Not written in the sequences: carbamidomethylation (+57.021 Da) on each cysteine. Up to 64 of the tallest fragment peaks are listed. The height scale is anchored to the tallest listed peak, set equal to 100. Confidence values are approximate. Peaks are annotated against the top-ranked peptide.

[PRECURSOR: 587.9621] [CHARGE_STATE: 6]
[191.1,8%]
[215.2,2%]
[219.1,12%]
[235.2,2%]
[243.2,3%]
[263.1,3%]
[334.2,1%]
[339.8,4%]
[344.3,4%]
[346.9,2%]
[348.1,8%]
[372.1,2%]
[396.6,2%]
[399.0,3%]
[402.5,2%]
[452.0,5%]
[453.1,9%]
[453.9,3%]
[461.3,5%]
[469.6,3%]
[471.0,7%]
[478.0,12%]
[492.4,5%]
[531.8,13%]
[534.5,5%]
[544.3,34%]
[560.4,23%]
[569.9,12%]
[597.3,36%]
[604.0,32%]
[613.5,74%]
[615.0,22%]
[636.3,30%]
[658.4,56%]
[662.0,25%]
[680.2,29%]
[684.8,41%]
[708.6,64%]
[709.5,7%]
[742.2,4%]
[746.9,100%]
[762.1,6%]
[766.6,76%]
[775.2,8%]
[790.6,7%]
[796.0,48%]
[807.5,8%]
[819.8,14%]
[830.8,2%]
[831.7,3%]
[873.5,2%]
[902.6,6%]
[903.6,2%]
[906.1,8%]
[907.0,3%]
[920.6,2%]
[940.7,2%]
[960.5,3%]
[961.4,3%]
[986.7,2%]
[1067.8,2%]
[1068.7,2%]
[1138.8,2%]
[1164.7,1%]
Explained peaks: 344.3 y5++; 604.0 y14+++; 684.8 y16+++ +LE; 708.6 y17+++ +A; 746.9 y18+++ +D; 796.0 y19+++ +F; 219.1 b2 +AF; 348.1 b3 +E; 461.3 b4 +L; 807.5 b7 +PK(+8)L; 453.1 b8++ +P; 534.5 b9++ +Y; 1138.8 b10 +A; 569.9 b10++; 191.1 a2; 819.8 y20+++ or b21-H2O+++
ID: AFELPK(+8)LPYAFDALEPHFDK(+8)ETMEIHHDR(+10)
ID confidence: high
Close rivals: none in contention
Formula: C143[13C]18H234N32[15N]8O46S
Monoisotopic mass: 3521.7288 Da
Precursor mass error: +0.0 ppm
Explained intensity: 40%
Cleavages seen: 12 of 28
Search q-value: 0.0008
Protein: Superoxide dismutase [Mn/Fe] 1 (sodA, P0A0J1)
Residues: 2-30
Taxon: Staphylococcus aureus
Precursor neutral mass: 3521.729 Da
Order taken from the database: A1-F2, P5-L7, L14-E15, P16-E24, I25-R29

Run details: In terms of species, the sample is from Staphylococcus aureus subsp. aureus str. Newman. Sample conditions: strain: Newman; material: cells; medium: chemically defined medium without methionine; treatment: methionine addition after methionine deprivation; dose: 10 mM methionine. The peptides result from digestion with trypsin. MS2 resolution: low (0.5 m/z tolerance).